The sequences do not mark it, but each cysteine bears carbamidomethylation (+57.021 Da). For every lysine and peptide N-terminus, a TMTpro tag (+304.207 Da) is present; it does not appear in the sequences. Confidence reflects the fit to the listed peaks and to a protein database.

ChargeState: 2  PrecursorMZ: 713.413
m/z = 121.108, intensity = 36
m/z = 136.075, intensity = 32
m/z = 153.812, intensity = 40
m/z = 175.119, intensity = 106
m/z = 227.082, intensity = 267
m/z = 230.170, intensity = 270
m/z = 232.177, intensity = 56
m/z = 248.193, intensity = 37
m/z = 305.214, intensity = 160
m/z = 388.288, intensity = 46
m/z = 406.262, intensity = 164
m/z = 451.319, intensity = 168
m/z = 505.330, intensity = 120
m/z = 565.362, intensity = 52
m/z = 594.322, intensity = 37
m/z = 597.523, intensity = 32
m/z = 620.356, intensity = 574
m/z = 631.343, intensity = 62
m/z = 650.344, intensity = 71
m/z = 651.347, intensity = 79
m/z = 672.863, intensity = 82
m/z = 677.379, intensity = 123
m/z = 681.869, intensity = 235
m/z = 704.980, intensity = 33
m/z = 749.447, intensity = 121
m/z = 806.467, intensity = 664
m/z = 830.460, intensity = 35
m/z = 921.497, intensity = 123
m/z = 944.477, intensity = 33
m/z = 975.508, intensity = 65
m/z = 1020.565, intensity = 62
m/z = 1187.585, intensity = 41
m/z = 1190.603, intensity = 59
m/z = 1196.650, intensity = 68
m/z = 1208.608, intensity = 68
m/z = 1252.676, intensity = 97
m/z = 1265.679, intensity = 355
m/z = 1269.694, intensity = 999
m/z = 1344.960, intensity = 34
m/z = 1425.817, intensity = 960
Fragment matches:
451.319,y(1)
565.362,y(2)
749.447,y(4)
806.467,y(5)
921.497,y(6)
1020.565,y(7)
406.262,b(1)
505.330,b(2)
620.356,b(3)
677.379,b(4)
975.508,b(7)
1425.817,p
305.214,intact tag
Potential peptides:
- TVDGPSNK 99%
Modified residues: only the fixed ones
Formula: C49[13C]14H106N12[15N]4O20
Calculated monoisotopic mass: 1424.8120 Da
Share of listed intensity explained: 50%
Backbone bonds with an ion: 6 of 7
Precursor neutral mass: 1424.811 Da

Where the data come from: Peptides were produced with trypsin as the protease. The instrument in this experiment was Orbitrap Exploris 480. Peaks come from MaxQuant's processed lists, in which most multiply charged fragments are given as 1+.